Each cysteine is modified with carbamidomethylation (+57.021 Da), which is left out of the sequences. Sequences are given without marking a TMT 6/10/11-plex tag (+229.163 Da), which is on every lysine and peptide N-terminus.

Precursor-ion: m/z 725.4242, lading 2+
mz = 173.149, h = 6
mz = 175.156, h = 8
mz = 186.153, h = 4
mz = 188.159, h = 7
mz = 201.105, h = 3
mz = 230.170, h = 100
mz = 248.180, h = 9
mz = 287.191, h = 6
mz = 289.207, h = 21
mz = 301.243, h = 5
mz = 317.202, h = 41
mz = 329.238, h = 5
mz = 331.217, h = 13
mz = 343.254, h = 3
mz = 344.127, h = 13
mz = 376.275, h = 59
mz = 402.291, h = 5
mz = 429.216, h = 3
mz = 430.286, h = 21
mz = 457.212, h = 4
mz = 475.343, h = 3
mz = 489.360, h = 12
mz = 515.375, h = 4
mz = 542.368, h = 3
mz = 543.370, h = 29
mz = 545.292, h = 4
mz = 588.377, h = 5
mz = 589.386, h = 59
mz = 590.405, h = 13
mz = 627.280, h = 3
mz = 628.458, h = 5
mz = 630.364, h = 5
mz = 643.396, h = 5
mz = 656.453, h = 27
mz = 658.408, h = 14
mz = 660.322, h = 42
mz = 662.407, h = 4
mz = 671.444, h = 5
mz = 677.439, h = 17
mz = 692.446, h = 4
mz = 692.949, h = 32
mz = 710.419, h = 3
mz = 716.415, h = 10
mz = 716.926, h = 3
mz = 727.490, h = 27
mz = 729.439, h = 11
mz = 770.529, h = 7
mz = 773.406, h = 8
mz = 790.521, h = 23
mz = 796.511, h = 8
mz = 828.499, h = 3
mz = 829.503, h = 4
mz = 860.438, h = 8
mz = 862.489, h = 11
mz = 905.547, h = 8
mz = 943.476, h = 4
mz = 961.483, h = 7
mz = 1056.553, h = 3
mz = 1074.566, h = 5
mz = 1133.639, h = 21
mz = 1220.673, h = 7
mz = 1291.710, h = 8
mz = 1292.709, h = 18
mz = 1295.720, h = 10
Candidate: SPMDLSTIK
Confidence: confident
Could also be: -
PTMs: only the fixed ones
Precursor error: +1.7 ppm
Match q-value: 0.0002
Observed mass: 1448.834 Da
Residues whose order the peaks leave open: P2-M3
What each peak is: 230.170: tag ion, 289.207: a1, 317.202: b1, 344.127: internal PMD, 376.275: y1, 457.212: internal PMDL, 489.360: y2, 545.292: b3, 590.405: y3, 660.322: b4, 677.439: y4, 716.415: precursor-H2O^2+, 773.406: b5, 790.521: y5, 860.438: b6, 905.547: y6, 943.476: b7-H2O, 961.483: b7, 1056.553: b8-H2O, 1074.566: b8, 1133.639: y8

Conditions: The study covers Homo sapiens and Mus musculus. Sample conditions: method: TMT isobaric labelling, high pH reversed-phase fractionation, nanoLC-MS/MS DDA; fraction: fraction 3. Proteins were digested with trypsin. Fragmented by HCD.